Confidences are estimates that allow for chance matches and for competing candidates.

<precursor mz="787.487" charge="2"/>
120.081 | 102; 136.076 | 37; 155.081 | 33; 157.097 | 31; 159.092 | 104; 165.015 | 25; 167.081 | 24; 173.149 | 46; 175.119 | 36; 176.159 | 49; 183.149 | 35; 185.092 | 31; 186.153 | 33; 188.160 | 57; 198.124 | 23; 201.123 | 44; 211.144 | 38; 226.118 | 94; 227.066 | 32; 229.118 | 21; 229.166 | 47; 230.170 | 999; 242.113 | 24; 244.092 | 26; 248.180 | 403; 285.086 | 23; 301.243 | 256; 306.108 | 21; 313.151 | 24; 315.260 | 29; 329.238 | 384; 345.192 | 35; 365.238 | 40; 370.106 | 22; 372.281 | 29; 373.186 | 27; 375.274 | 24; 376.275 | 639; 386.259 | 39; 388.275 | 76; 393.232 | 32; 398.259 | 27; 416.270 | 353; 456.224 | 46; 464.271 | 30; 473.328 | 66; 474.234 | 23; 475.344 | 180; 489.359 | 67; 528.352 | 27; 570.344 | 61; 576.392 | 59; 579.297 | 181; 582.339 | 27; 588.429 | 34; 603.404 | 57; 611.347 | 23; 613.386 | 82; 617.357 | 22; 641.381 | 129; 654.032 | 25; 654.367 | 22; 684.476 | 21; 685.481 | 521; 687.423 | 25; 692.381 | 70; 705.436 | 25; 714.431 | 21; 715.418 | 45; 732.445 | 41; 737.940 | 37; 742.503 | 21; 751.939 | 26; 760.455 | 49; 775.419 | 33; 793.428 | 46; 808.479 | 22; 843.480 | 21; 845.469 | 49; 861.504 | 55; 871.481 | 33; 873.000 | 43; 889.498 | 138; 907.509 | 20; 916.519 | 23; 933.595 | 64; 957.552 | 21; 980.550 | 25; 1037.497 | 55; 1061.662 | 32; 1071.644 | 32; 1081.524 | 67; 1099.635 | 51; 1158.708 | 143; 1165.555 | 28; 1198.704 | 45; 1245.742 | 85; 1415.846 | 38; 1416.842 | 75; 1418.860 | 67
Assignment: [TMT6plex]-VSPGAFTPLVK[TMT6plex] (confidence 99%)
Calculated mass: 1572.9645 Da
Intensity explained: 63%
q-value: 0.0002
Protein's organism: Homo sapiens
Order not shown by the fragments: F6-T7
Ions assigned: 120.081 imm F; 155.081 int PG; 157.097 int SP-CO; 167.081 int SP-H2O; 183.149 int PL-CO; 185.092 int SP; 211.144 int PL; 226.118 int PGA; 230.170 cleaved tag; 242.113 int SPG; 301.243 a1; 313.151 int SPGA; 329.238 b1; 373.186 int PGAF; 376.275 y1; 388.275 a2; 398.259 b2-H2O; 416.270 b2; 474.234 int PGAFT; 475.344 y2; 570.344 b4; 588.429 y3; 613.386 a5; 641.381 b5; 685.481 y4; 861.504 a7; 871.481 b7-H2O; 889.498 b7; 933.595 y6; 1061.662 y8; 1071.644 a9; 1099.635 b9; 1158.708 y9; 1198.704 b10; 1245.742 y10

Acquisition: This sample is of Homo sapiens origin. Sample details: material: lung tissue; clinical group: never-smoker lung adenocarcinoma without EGFR or ALK alteration; extract: tryptic peptides, high-pH reversed-phase fraction, global proteome; fraction: 1. Enzyme used for proteolysis: trypsin. Instrument = Q Exactive; fragmentation = HCD.